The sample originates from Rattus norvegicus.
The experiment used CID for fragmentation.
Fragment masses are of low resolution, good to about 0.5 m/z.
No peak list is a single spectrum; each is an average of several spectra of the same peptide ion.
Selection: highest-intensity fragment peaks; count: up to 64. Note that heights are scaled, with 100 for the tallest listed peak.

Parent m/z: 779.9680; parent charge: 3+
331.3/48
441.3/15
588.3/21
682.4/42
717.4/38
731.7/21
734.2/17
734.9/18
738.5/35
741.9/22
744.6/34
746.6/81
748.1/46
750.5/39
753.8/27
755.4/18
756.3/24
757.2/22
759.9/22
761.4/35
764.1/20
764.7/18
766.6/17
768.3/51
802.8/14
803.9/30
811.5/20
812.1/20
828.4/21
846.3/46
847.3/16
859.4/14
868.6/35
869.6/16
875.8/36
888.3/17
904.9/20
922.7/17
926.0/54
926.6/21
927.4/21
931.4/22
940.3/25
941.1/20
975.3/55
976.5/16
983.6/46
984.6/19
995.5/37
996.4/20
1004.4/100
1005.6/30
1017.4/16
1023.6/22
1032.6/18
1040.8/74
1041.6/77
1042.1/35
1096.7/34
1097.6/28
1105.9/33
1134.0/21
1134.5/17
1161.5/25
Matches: {"AGEDDDEREC[Carbamidomethyl]GEEEEEQPSK": "99%"}
Matched intensity: 50%
Assignments: 331.3 is y3 | 441.3 is y4-18 | 588.3 is y5 | 682.4 is b12^2 | 717.4 is y6 | 746.6 is b13^2 | 803.9 is y13^2 | 811.5 is b14^2 | 828.4 is y7-18 | 846.3 is y7 | 847.3 is y7+i | 868.6 is y14^2 | 875.8 is b15^2 | 888.3 is b8 | 926.0 is y15^2 | 931.4 is b16-18^2 | 940.3 is b16^2 | 975.3 is y8 | 983.6 is y16^2 | 1004.4 is b17^2 | 1017.4 is b9 | 1040.8 is y17^2 | 1096.7 is b19^2 | 1105.9 is y18^2 | 1134.0 is y19^2 | 1161.5 is y10